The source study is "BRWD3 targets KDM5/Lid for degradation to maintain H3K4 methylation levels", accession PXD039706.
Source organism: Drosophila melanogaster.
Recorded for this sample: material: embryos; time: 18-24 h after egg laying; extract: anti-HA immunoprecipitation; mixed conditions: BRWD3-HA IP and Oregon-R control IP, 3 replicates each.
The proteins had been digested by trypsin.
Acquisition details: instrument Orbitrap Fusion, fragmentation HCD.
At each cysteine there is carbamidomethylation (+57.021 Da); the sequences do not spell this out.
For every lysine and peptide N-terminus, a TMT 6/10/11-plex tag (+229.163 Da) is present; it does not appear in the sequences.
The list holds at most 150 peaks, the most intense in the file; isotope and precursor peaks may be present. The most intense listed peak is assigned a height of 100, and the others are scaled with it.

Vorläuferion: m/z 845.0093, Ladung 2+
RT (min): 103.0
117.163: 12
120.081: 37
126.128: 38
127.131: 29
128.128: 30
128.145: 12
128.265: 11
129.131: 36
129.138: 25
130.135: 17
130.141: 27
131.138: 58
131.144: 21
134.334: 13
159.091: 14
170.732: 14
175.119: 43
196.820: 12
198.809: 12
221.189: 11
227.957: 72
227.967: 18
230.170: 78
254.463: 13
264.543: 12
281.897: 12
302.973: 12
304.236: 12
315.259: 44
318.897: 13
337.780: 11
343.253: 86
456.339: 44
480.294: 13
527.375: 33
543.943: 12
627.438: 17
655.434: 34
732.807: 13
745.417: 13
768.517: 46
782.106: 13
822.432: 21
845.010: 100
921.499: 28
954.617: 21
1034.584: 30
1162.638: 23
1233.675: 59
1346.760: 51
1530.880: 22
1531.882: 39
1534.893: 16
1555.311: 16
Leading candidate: LIAQIVSSTTASLR
Assignment confidence: very high
Chemical formula: C71[13C]4H134N19[15N]O23; Monoisotopic mass: 1688.0035 Da; Mass error: +0.3 ppm; Intensity explained: 68%; Bonds covered: 8 of 13; Taxon: Drosophila melanogaster; Order taken from the database: S8-L13
Fragment ions:
175.119 → y1
822.432 → y8
921.499 → y9
1034.584 → y10
1162.638 → y11
1233.675 → y12
1346.760 → y13
343.253 → b1
456.339 → b2
527.375 → b3
655.434 → b4
768.517 → b5
954.617 → b7
315.259 → a1
627.438 → a4
845.010 → p(2+)
230.170 → intact tag
126.128 → reporter ion
127.131 → reporter ion
128.128 → reporter ion
129.131 → reporter ion
129.138 → reporter ion
130.135 → reporter ion
130.141 → reporter ion
131.138 → reporter ion
131.144 → reporter ion